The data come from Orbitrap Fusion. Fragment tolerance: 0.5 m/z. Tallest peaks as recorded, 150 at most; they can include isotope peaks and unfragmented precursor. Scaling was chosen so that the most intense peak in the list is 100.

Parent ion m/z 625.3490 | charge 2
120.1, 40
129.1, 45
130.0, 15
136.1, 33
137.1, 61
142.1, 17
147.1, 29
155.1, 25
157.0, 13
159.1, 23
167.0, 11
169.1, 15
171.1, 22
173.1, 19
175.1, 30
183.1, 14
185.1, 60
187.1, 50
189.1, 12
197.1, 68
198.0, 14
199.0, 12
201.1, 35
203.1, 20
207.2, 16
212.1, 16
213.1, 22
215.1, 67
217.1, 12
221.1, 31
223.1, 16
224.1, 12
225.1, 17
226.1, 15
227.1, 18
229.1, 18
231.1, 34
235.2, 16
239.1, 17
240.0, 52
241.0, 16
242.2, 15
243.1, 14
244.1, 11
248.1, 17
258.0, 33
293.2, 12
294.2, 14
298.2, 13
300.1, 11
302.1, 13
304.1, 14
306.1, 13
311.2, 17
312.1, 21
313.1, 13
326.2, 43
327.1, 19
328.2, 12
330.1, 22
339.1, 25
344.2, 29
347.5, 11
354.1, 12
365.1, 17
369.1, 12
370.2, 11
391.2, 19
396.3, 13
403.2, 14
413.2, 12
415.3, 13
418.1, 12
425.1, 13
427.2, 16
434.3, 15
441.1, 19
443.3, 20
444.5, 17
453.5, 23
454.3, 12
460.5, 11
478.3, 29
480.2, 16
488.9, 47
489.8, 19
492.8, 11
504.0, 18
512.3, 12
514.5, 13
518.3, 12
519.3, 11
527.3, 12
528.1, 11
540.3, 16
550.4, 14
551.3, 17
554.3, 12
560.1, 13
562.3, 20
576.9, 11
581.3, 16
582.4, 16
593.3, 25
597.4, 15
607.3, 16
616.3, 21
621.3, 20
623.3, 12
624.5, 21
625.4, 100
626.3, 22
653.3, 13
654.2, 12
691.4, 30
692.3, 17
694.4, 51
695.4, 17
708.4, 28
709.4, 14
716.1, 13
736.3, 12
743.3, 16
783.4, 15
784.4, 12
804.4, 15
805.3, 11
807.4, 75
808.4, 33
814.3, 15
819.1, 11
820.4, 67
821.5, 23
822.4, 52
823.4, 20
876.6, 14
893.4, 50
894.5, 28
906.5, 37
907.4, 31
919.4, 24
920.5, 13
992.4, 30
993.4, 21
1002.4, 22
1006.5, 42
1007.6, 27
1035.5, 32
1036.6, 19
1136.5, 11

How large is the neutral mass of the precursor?
In daltons, 1248.683, from (m/z − 1.00728) × 2.

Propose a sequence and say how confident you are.
1) LTEVLTDSHVK(+8.01) [99%]

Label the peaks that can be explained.
ion	m/z
y(1)-18	137.1
y(1)	155.1
a(2)	187.1
b(2)-18	197.1
b(2)	215.1
b(3)-18	326.2
b(3)	344.2
y(3)	391.2
b(4)	443.3
y(4)	478.3
y(5)	593.3
p-18^2	616.3
y(6)	694.4
y(6) iso1	695.4
y(7)	807.4
y(7) iso1	808.4
y(8)	906.5
y(9)	1035.5
y(9) iso1	1036.6
y(10)	1136.5